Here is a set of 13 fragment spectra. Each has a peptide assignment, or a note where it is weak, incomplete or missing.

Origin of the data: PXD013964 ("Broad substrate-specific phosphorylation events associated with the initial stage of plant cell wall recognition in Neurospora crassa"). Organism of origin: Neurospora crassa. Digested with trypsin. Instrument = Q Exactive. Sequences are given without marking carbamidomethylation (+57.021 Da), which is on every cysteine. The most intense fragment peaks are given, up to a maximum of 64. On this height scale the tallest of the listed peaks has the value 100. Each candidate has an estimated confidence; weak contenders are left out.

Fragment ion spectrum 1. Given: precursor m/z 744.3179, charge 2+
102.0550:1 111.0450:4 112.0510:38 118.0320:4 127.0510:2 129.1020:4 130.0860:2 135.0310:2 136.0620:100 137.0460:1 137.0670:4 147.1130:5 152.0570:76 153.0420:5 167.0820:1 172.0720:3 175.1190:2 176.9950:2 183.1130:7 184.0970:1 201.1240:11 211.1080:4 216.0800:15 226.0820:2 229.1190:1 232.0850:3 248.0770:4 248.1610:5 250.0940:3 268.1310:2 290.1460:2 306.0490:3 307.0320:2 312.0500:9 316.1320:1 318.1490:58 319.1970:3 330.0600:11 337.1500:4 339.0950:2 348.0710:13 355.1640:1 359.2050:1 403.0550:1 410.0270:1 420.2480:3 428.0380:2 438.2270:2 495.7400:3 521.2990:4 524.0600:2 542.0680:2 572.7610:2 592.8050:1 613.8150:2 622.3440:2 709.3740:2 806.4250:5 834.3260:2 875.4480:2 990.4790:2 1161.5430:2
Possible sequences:
1. EVGNDS(ph)PSTTTATK (confidence 90%)
Bonds covered: 9 of 13
Source protein: White collar 1 protein (wc-1, Q01371)
Residues: 1000-1013
Species: Neurospora crassa
Precursor neutral mass: 1486.621 Da
Explained peaks:
| m/z | ion |
|---|---|
| 147.1130 | y1 |
| 248.1610 | y2 |
| 319.1970 | y3 |
| 420.2480 | y4 |
| 521.2990 | y5 |
| 622.3440 | y6 |
| 709.3740 | y7 |
| 806.4250 | y8 |
| 229.1190 | b2 |
| 129.1020 | y1-H2O |
| 130.0860 | y1-NH3 |
| 875.4480 | y9-H3PO4 |
| 438.2270 | y9-H3PO4++ |
| 990.4790 | y10-H3PO4 |
| 495.7400 | y10-H3PO4++ |
| 1161.5430 | y12-H3PO4 |
| 211.1080 | b2-H2O |
| 268.1310 | b3-H2O |
| 102.0550 | a1 |
| 201.1240 | a2 |

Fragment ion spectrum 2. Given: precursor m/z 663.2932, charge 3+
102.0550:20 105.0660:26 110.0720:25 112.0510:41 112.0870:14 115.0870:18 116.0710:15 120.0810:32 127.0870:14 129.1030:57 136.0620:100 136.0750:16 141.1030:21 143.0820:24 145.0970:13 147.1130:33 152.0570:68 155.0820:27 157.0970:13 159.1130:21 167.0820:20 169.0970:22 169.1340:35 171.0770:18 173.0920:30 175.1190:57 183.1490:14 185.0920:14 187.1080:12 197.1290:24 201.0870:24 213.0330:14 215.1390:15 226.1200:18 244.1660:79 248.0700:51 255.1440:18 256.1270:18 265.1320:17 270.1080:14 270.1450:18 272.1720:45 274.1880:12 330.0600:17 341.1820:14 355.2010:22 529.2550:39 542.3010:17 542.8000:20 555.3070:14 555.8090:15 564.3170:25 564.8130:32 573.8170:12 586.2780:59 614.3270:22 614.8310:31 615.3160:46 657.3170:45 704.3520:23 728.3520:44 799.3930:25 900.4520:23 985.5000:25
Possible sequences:
1. SCLTS(ph)SSITATAAAGPCPR (confidence 25%)
2. SCLTSSSIT(ph)ATAAAGPCPR (confidence 20%)
3. SCLT(ph)SSSITATAAAGPCPR (confidence 20%)
4. SCLTSSS(ph)ITATAAAGPCPR (confidence 15%)
Same sequence; the site is what is uncertain.
Precursor neutral mass: 1986.858 Da
Explained peaks for the leading candidate:
| m/z | ion |
|---|---|
| 175.1190 | y1 |
| 272.1720 | y2 |
| 529.2550 | y4 |
| 265.1320 | y4++ |
| 586.2780 | y5 |
| 657.3170 | y6 |
| 728.3520 | y7 |
| 799.3930 | y8 |
| 248.0700 | b2 |
| 255.1440 | y2-NH3 |
| 226.1200 | AGP internal |
| 112.0870 | imm(R-NH3) |

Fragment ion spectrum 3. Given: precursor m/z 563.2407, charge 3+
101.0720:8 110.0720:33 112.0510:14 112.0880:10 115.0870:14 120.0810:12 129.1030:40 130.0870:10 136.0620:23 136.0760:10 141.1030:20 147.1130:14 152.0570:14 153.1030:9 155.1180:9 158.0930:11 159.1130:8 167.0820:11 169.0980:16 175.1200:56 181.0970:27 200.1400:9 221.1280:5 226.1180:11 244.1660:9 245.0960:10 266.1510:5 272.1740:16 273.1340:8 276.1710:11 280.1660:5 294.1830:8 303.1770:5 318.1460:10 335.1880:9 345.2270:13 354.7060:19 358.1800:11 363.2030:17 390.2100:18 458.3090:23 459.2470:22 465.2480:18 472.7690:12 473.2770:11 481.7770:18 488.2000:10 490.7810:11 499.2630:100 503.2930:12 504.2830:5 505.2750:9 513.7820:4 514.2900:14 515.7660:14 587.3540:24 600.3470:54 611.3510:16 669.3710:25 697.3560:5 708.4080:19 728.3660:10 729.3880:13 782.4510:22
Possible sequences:
1. SSHS(ph)PSTAS(ph)VELVAR (confidence 20%)
2. SSHS(ph)PS(ph)TASVELVAR (confidence 15%)
3. SS(ph)HS(ph)PSTASVELVAR (confidence 10%)
4. SSHS(ph)PST(ph)ASVELVAR (confidence 10%)
Same sequence; the site is what is uncertain.
Precursor neutral mass: 1686.700 Da
Explained peaks for the leading candidate:
| m/z | ion |
|---|---|
| 175.1200 | y1 |
| 345.2270 | y3 |
| 458.3090 | y4 |
| 587.3540 | y5 |
| 294.1830 | y5++ |
| 158.0930 | y1-NH3 |
| 110.0720 | imm(H) |
| 112.0880 | imm(R-NH3) |

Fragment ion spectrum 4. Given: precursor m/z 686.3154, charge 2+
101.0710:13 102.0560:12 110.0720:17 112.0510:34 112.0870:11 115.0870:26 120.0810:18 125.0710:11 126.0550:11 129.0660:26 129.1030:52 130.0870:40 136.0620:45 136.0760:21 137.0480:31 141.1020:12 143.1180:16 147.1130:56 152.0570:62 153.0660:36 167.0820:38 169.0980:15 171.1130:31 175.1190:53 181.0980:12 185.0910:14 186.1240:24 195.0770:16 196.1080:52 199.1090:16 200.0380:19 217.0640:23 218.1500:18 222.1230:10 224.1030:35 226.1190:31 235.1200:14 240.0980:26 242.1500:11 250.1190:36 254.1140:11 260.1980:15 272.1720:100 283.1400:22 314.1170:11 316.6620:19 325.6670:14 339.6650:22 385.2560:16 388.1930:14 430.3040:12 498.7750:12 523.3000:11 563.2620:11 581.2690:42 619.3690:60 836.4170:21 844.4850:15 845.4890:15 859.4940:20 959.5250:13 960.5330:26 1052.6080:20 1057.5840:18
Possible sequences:
1. S(ph)M(ox)PTSGAVDLVAK (confidence 90%)
Bonds covered: 6 of 12
Source protein: Phosphoglucomutase (NCU10058, Q7SCJ9)
Residues: 324-336
Species: Neurospora crassa
Precursor neutral mass: 1370.616 Da
Explained peaks:
| m/z | ion |
|---|---|
| 147.1130 | y1 |
| 218.1500 | y2 |
| 430.3040 | y4 |
| 859.4940 | y9 |
| 960.5330 | y10 |
| 1057.5840 | y11 |
| 129.1030 | y1-H2O |
| 130.0870 | y1-NH3 |
| 217.0640 | b2-H3PO4 |
| 314.1170 | b3-H3PO4 |

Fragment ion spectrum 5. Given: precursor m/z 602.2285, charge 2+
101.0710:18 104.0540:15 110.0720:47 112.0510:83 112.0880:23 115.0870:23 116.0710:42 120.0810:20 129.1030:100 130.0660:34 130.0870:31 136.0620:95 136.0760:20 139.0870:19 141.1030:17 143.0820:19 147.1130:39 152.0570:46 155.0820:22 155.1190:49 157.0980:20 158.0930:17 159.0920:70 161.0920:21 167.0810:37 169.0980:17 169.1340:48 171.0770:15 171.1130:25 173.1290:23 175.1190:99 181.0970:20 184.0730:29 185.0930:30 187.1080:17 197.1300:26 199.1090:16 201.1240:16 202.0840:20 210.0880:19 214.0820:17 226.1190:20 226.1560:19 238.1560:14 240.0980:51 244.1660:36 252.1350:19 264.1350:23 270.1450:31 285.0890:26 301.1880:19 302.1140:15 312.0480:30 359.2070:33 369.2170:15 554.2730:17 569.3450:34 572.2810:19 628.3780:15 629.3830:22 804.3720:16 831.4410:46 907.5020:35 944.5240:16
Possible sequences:
1. WDTMGSS(ph)PSR (confidence 40%)
2. WDT(ph)MGSSPSR (confidence 25%)
3. WDTMGS(ph)SPSR (confidence 20%)
Same sequence; the site is what is uncertain.
Source protein: TBC domain-containing protein (NCU03330, Q1K4P9)
Residues: 483-492
Species: Neurospora crassa
Precursor neutral mass: 1202.442 Da
Explained peaks for the leading candidate:
| m/z | ion |
|---|---|
| 175.1190 | y1 |
| 359.2070 | y3 |
| 302.1140 | b2 |
| 158.0930 | y1-NH3 |
| 572.2810 | y6-H3PO4 |
| 804.3720 | y8-H3PO4 |
| 104.0540 | imm(M) |
| 112.0880 | imm(R-NH3) |
| 159.0920 | imm(W) |

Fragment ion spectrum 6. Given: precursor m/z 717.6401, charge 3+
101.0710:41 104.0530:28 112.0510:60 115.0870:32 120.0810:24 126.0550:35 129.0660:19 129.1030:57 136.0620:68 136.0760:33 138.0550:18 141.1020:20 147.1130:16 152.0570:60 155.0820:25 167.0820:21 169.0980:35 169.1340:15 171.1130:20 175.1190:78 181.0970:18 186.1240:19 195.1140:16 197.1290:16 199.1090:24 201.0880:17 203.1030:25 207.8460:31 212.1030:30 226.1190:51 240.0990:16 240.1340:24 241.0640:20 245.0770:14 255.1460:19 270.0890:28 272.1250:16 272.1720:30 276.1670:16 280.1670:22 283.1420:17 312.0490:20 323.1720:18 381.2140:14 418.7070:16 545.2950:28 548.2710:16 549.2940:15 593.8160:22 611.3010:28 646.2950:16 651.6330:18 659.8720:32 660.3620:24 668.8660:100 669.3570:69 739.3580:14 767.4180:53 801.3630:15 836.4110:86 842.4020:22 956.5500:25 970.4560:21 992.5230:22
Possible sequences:
1. MSVS(ph)STSGQGGQQPQGMFTR (confidence 30%)
2. MS(ph)VSSTSGQGGQQPQGMFTR (confidence 25%)
3. MSVSS(ph)TSGQGGQQPQGMFTR (confidence 20%)
4. MSVSSTS(ph)GQGGQQPQGMFTR (confidence 10%)
Same sequence; the site is what is uncertain.
Source protein: Velvet domain-containing protein (NCU02775, Q7SE19)
Residues: 326-345
Species: Neurospora crassa
Precursor neutral mass: 2149.898 Da
Explained peaks for the leading candidate:
| m/z | ion |
|---|---|
| 175.1190 | y1 |
| 276.1670 | y2 |
| 611.3010 | y5 |
| 739.3580 | y6 |
| 836.4110 | y7 |
| 418.7070 | y7++ |
| 101.0710 | imm(Q) |
| 104.0530 | imm(M) |
| 120.0810 | imm(F) |

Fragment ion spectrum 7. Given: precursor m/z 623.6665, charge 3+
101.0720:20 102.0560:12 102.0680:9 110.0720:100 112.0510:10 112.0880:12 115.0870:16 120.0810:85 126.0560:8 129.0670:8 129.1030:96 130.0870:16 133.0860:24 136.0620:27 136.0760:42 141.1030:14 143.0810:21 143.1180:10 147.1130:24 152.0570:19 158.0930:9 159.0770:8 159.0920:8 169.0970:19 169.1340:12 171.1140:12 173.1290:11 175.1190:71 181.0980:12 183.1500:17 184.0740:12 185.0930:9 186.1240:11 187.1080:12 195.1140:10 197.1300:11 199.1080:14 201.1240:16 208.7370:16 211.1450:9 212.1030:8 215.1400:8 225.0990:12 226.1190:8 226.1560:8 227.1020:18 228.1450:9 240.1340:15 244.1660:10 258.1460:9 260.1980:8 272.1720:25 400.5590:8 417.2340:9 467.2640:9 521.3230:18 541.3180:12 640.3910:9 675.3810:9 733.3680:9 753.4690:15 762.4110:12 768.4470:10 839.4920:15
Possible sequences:
1. ARPIT(ph)PTNVAQVHTKR (confidence 85%)
2. ARPITPT(ph)NVAQVHTKR (confidence 10%)
Same sequence; the site is what is uncertain.
Bonds covered: 7 of 15
Source protein: Uncharacterized protein (NCU02120, Q7SCY4)
Residues: 54-69
Species: Neurospora crassa
Precursor neutral mass: 1867.978 Da
Explained peaks for the leading candidate:
| m/z | ion |
|---|---|
| 175.1190 | y1 |
| 541.3180 | y4 |
| 640.3910 | y5 |
| 768.4470 | y6 |
| 839.4920 | y7 |
| 228.1450 | b2 |
| 733.3680 | b13++ |
| 158.0930 | y1-NH3 |
| 521.3230 | b5-H3PO4 |
| 417.2340 | b8-H3PO4++ |
| 101.0720 | imm(Q) |
| 110.0720 | imm(H) |
| 112.0880 | imm(R-NH3) |

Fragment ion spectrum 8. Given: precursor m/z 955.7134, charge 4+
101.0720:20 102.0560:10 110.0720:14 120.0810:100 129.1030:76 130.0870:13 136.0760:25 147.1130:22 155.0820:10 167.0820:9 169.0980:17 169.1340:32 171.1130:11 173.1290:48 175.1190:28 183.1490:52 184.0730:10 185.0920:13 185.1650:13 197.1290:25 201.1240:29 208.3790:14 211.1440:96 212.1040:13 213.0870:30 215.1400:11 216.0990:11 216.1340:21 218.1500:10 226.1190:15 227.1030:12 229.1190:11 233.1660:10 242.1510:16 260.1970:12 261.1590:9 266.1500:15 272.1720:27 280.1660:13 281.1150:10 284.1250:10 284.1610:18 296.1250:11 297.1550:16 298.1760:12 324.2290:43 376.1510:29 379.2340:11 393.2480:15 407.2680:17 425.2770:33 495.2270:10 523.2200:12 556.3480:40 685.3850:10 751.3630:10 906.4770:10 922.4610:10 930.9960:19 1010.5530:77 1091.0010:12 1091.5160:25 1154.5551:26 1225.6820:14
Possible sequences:
1. SIPLLT(ph)PESPTDNNNNTAPDYFLSKPVEEPAQLK (confidence 45%)
2. SIPLLTPES(ph)PTDNNNNTAPDYFLSKPVEEPAQLK (confidence 30%)
Same sequence; the site is what is uncertain.
Precursor neutral mass: 3818.824 Da
Explained peaks for the leading candidate:
| m/z | ion |
|---|---|
| 147.1130 | y1 |
| 260.1970 | y2 |
| 556.3480 | y5 |
| 685.3850 | y6 |
| 1010.5530 | y9 |
| 1225.6820 | y11 |
| 930.9960 | y16++ |
| 201.1240 | b2 |
| 298.1760 | b3 |
| 129.1030 | y1-H2O |
| 130.0870 | y1-NH3 |
| 280.1660 | b3-H2O |
| 393.2480 | b4-H2O |
| 173.1290 | a2 |
| 284.1250 | APD internal |
| 297.1550 | PAQ internal |
| 324.2290 | IPL internal |
| 376.1510 | PDY internal |
| 523.2200 | PDYF internal |
| 101.0720 | imm(Q) |
| 102.0560 | imm(E) |
| 120.0810 | imm(F) |
| 136.0760 | imm(Y) |

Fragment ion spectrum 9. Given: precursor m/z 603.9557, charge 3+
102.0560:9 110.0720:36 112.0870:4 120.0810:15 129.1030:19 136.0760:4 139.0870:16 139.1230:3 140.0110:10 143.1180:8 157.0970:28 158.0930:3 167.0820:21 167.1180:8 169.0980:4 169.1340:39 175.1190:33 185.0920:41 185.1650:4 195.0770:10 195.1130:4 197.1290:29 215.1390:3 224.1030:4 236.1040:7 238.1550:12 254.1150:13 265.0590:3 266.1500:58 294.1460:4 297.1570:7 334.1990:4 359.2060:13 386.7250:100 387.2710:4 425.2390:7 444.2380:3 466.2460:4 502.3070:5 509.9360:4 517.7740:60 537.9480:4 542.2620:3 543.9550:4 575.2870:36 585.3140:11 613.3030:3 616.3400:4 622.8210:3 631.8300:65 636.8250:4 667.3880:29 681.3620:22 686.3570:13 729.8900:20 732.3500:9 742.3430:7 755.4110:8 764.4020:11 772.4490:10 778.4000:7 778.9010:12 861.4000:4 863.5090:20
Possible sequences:
1. SPS(ph)PVIDFDGLSRPSR (confidence 70%)
2. S(ph)PSPVIDFDGLSRPSR (confidence 30%)
Same sequence; the site is what is uncertain.
Source protein: GTP cyclohydrolase 1 (gch-1, P51599)
Residues: 97-112
Species: Neurospora crassa
Precursor neutral mass: 1808.845 Da
Explained peaks for the leading candidate:
| m/z | ion |
|---|---|
| 175.1190 | y1 |
| 359.2060 | y3 |
| 772.4490 | y7 |
| 386.7250 | y7++ |
| 444.2380 | y8++ |
| 517.7740 | y9++ |
| 575.2870 | y10++ |
| 631.8300 | y11++ |
| 681.3620 | y12++ |
| 729.8900 | y13++ |
| 185.0920 | b2 |
| 158.0930 | y1-NH3 |
| 585.3140 | y5-NH3 |
| 755.4110 | y7-NH3 |
| 622.8210 | y11-H2O++ |
| 764.4020 | y14-H3PO4++ |
| 167.0820 | b2-H2O |
| 254.1150 | b3-H3PO4 |
| 157.0970 | a2 |
| 169.1340 | PV-CO internal |
| 197.1290 | PV internal |
| 265.0590 | PS(ph) internal |
| 425.2390 | PVID internal |
| 112.0870 | imm(R-NH3) |
| 120.0810 | imm(F) |

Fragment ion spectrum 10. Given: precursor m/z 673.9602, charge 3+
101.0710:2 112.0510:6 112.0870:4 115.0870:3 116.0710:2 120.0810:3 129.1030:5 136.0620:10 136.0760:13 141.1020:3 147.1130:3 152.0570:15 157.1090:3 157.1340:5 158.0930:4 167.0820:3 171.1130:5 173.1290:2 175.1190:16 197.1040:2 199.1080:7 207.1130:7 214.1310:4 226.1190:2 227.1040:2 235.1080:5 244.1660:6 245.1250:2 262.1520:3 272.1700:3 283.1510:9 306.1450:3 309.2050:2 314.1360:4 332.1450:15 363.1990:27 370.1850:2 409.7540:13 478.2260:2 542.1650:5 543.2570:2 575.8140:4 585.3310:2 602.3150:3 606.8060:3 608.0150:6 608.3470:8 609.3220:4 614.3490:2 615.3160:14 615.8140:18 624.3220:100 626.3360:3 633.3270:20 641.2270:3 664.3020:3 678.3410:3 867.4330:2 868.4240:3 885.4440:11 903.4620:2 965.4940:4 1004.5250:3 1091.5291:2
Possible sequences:
1. RGSTISTCCFDGS(ph)AVPPK (confidence 55%)
2. RGSTIST(ph)CCFDGSAVPPK (confidence 15%)
3. RGS(ph)TISTCCFDGSAVPPK (confidence 10%)
4. RGSTIS(ph)TCCFDGSAVPPK (confidence 5%)
Same sequence; the site is what is uncertain.
Source protein: Vacuolar membrane protease (9G6.250, Q1K7M0)
Residues: 894-911
Species: Neurospora crassa
Precursor neutral mass: 2018.859 Da
Explained peaks for the leading candidate:
| m/z | ion |
|---|---|
| 147.1130 | y1 |
| 244.1660 | y2 |
| 171.1130 | y3++ |
| 214.1310 | b2 |
| 129.1030 | y1-H2O |
| 197.1040 | b2-NH3 |
| 283.1510 | b3-H2O |
| 112.0870 | imm(R-NH3) |
| 120.0810 | imm(F) |

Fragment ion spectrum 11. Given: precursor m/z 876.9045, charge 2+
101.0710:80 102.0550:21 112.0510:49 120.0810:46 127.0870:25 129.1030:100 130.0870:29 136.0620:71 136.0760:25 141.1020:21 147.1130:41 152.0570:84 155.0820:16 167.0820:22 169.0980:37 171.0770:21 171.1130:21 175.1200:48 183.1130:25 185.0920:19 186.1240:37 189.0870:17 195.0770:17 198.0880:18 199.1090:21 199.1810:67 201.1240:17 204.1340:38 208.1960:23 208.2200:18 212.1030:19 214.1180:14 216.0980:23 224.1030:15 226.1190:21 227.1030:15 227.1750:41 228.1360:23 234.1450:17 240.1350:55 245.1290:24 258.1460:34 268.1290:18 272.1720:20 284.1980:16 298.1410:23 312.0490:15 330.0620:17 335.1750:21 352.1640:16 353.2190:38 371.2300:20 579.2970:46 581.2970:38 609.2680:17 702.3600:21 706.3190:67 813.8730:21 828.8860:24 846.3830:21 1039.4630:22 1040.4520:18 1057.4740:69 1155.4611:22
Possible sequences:
1. ILGSLNPNAS(ph)PCQSSK (confidence 99%)
Bonds covered: 8 of 15
Source protein: Uncharacterized protein (NCU00125, U9W327)
Residues: 11-26
Species: Neurospora crassa
Precursor neutral mass: 1751.794 Da
Explained peaks:
| m/z | ion |
|---|---|
| 147.1130 | y1 |
| 234.1450 | y2 |
| 609.2680 | y5 |
| 706.3190 | y6 |
| 1155.4611 | y10 |
| 227.1750 | b2 |
| 284.1980 | b3 |
| 371.2300 | b4 |
| 129.1030 | y1-H2O |
| 130.0870 | y1-NH3 |
| 846.3830 | y8-H3PO4 |
| 1057.4740 | y10-H3PO4 |
| 353.2190 | b4-H2O |
| 199.1810 | a2 |
| 240.1350 | LGS-H2O internal |
| 258.1460 | LGS internal |
| 101.0710 | imm(Q) |

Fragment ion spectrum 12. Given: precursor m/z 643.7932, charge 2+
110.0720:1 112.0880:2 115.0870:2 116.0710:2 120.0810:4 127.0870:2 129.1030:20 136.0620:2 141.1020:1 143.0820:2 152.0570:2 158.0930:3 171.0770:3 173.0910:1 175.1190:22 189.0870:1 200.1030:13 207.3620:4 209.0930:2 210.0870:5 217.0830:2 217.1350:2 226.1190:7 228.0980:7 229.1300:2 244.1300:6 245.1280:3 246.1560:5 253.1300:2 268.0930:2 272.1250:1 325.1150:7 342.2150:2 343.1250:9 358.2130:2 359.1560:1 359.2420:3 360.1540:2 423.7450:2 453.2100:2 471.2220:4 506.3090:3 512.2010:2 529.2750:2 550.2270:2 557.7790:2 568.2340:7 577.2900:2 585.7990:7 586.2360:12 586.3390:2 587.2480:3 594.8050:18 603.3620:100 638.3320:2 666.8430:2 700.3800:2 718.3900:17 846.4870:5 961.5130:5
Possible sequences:
1. GST(ph)DKDPFLAR (confidence 65%)
2. GS(ph)TDKDPFLAR (confidence 35%)
Same sequence; the site is what is uncertain.
Source protein: GDP-mannose transporter (vrg-4, Q7SBC5)
Residues: 18-28
Species: Neurospora crassa
Precursor neutral mass: 1285.572 Da
Explained peaks for the leading candidate:
| m/z | ion |
|---|---|
| 175.1190 | y1 |
| 246.1560 | y2 |
| 359.2420 | y3 |
| 506.3090 | y4 |
| 603.3620 | y5 |
| 718.3900 | y6 |
| 846.4870 | y7 |
| 423.7450 | y7++ |
| 961.5130 | y8 |
| 158.0930 | y1-NH3 |
| 229.1300 | y2-NH3 |
| 342.2150 | y3-NH3 |
| 586.3390 | y5-NH3 |
| 700.3800 | y6-H2O |
| 228.0980 | b3-H3PO4 |
| 343.1250 | b4-H3PO4 |
| 471.2220 | b5-H3PO4 |
| 594.8050 | parent-H3PO4++ |
| 217.1350 | PF-CO internal |
| 244.1300 | DK internal |
| 245.1280 | PF internal |
| 358.2130 | PFL internal |
| 359.1560 | DKD internal |
| 360.1540 | DPF internal |
| 112.0880 | imm(R-NH3) |
| 120.0810 | imm(F) |

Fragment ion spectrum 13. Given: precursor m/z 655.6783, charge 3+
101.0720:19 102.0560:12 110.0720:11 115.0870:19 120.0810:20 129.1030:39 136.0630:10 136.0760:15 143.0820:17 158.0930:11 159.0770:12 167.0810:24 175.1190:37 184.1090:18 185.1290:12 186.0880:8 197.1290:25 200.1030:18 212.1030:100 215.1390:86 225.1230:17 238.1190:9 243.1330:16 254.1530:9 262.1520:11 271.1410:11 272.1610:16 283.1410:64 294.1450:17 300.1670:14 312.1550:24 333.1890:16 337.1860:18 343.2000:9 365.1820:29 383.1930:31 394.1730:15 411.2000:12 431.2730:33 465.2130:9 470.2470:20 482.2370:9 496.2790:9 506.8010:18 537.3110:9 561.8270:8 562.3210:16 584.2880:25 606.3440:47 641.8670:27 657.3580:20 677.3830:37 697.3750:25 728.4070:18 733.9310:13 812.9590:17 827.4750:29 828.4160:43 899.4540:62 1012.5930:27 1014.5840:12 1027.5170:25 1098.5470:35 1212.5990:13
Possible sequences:
1. ELSALAAAQGKVS(ph)LDKQR (confidence 99%)
Bonds covered: 3 of 17
Source protein: Inositol hexakisphosphate and diphosphoinositol-pentakisphosphate kinase (NCU07010, V5IPD8)
Residues: 853-870
Species: Neurospora crassa
Precursor neutral mass: 1964.013 Da
Explained peaks:
| m/z | ion |
|---|---|
| 175.1190 | y1 |
| 431.2730 | y3 |
| 243.1330 | b2 |
| 158.0930 | y1-NH3 |
| 728.4070 | y6-H3PO4 |
| 827.4750 | y7-H3PO4 |
| 1012.5930 | y9-H3PO4 |
| 506.8010 | y9-H3PO4++ |
| 606.3440 | y11-H3PO4++ |
| 641.8670 | y12-H3PO4++ |
| 677.3830 | y13-H3PO4++ |
| 733.9310 | y14-H3PO4++ |
| 812.9590 | y16-H3PO4++ |
| 225.1230 | b2-H2O |
| 312.1550 | b3-H2O |
| 383.1930 | b4-H2O |
| 496.2790 | b5-H2O |
| 102.0560 | a1 |
| 215.1390 | a2 |
| 271.1410 | AAQ internal |
| 272.1610 | LSA internal |
| 343.2000 | SALA internal |
| 101.0720 | imm(Q) |